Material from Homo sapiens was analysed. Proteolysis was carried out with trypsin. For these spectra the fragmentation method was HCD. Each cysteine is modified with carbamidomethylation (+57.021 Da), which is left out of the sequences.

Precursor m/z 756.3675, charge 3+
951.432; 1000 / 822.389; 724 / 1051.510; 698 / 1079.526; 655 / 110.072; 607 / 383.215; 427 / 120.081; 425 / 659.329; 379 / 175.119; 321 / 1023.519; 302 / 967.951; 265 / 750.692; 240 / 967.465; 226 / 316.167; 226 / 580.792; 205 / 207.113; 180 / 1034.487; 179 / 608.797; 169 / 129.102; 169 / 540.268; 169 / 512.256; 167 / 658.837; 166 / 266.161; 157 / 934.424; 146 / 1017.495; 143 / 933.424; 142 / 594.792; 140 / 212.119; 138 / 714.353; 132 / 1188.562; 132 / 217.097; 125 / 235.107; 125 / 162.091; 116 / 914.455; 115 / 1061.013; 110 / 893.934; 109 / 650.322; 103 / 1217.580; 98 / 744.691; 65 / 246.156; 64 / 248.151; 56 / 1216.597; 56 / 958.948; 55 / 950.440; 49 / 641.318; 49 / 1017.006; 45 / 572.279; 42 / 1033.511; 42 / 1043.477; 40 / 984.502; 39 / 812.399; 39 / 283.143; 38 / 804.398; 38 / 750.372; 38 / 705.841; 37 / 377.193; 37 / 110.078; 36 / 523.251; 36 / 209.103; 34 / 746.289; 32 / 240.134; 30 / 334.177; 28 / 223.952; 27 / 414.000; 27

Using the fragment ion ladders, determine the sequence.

For the precursor at m/z 756.3675 in charge state 3+, the neutral mass is 2266.081 Da.

y ladder (C-terminus first), start = water + proton (19.018):
y1 175.119: +156.101 = R
y2 246.156: +71.037 = A
y3 383.215: +137.059 = H
y4 512.256: +129.041 = tentatively E
y5 659.329: +147.073 = F
y6 822.389: +163.060 = Y
y7 951.432: +129.043 = E
y8 1079.526: +128.094 = K
y9 1216.597: +137.071 = H
Difference between MH+ and the last y ion: 1050.49 = a stretch that the mass alone does not identify

b ions read from the N-terminal end; the starting point is a proton (1.007):
b2 235.107: +234.100 = a gap that may be A + Y, or F + S, or H + P (this step gives no order)
b3 334.177: +99.070 = V
b 914.455: +580.278 = a stretch that the mass alone does not identify
b 1051.510: +137.055 = H
b 1188.562: +137.052 = H

Putting the steps together: [234.100 Da]V[580.278 Da]HHKEYF[129.041 Da]HAR. This is not a full sequence.

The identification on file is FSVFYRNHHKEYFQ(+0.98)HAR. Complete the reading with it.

The gap of 234.100 is FS, calculated 234.100.
The gap of 580.278 is FYRN, calculated 580.276.
The gap of 129.041 is Q(+0.98), calculated 129.043.
Total: 2266.082 Da calculated, 2266.081 Da from the precursor.

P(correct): 99%
Labelled peaks:
- 110.072: imm H
- 120.081: imm F
- 175.119: y1
- 207.113: a2
- 209.103: int(HA)
- 217.097: b2-H2O
- 235.107: b2
- 246.156: y2
- 266.161: int(HK)
- 316.167: b3-H2O
- 334.177: b3
- 383.215: y3
- 512.256: y4
- 540.268: y8²⁺
- 594.792: b9²⁺
- 608.797: y9²⁺
- 650.322: b10-NH3²⁺
- 658.837: b10²⁺
- 659.329: y5
- 714.353: b11-H2O²⁺
- 750.372: precursor-H2O³⁺
- 750.692: precursor-NH3³⁺
- 812.399: y12²⁺
- 822.389: y6
- 893.934: y13²⁺
- 914.455: b7
- 933.424: y7-H2O
- 934.424: y7-H2O M+1
- 951.432: y7
- 958.948: y14-NH3²⁺
- 967.465: y14²⁺
- 1017.006: y15²⁺
- 1023.519: a8
- 1033.511: b8-H2O
- 1034.487: b8-NH3
- 1051.510: b8
- 1079.526: y8
- 1188.562: b9
- 1216.597: y9